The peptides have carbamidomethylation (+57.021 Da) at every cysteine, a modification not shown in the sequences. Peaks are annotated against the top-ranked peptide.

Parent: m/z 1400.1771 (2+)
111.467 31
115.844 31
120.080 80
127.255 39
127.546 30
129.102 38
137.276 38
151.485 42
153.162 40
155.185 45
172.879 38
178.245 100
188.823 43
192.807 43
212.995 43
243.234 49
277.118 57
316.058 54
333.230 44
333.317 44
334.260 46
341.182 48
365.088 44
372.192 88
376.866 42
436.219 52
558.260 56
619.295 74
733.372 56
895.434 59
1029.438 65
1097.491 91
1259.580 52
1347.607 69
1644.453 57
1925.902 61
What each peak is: 120.080 (immonium F), 129.102 (y1-18), 372.192 (b3-17), 558.260 (b5-17), 619.295 (y5), 895.434 (y7), 1097.491 (y9), 1347.607 (y11), 1925.902 (y17)
Putative peptide: QLFEGLWPLPDGVSYN(deam)SYLIDDEK - low
Measured neutral mass: 2798.340 Da

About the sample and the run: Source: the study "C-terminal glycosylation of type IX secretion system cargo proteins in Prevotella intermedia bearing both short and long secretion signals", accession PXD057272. The origin of the sample is Prevotella intermedia ATCC 25611 = DSM 20706. Sample details: strain: ATCC 25611; medium: brain-heart infusion and tryptic soy broth with hemin, vitamin K and cysteine; time: 24 h growth. The protease here was trypsin. Instrument used: Orbitrap Fusion Lumos.